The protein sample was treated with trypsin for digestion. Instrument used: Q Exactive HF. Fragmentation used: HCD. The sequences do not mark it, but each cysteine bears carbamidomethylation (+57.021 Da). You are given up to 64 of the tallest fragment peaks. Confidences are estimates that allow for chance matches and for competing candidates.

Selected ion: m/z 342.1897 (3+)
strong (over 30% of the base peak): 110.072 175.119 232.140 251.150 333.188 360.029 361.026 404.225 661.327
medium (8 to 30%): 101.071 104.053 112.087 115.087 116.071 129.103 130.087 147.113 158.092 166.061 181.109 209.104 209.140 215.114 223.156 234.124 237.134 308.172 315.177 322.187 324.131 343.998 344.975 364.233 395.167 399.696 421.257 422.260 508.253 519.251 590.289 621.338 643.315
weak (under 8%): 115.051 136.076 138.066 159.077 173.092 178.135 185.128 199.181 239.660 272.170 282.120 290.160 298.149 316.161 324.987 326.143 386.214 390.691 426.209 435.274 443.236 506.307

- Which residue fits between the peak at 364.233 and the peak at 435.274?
  That is a gap of 71.041, so it matches alanine (A) (residue mass 71.037).

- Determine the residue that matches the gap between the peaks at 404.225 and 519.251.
  They sit 115.026 apart, and that matches aspartate (D) (residue mass 115.027).

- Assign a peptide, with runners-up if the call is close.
  1) ILHAADATGR - confident, 99%

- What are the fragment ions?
  imm. H 110.07
y2 232.14
y3 333.19
internal-LH 251.15
y7 661.33
y1 175.12
y4 404.23
y1-NH3 158.09
internal-HA 209.10
b3 364.23
internal-HAAD 395.17
imm. R-NH3 112.09
y8^2 399.70
y2-NH3 215.11
y3-H2O 315.18
internal-LHA 322.19
y5 519.25
y6 590.29
internal-LH-CO 223.16
y7-H2O 643.32
b6 621.34
internal-HA-CO 181.11
internal-TG 159.08
y8-H2O^2 390.69
b4 435.27
internal-AT 173.09
y3-NH3 316.16
b5 506.31
y4-H2O 386.21
a2 199.18

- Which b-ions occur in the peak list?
  b3, b4, b5 and b6.

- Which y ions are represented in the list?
  y1, y2, y3, y4, y5, y6, y7 and y8.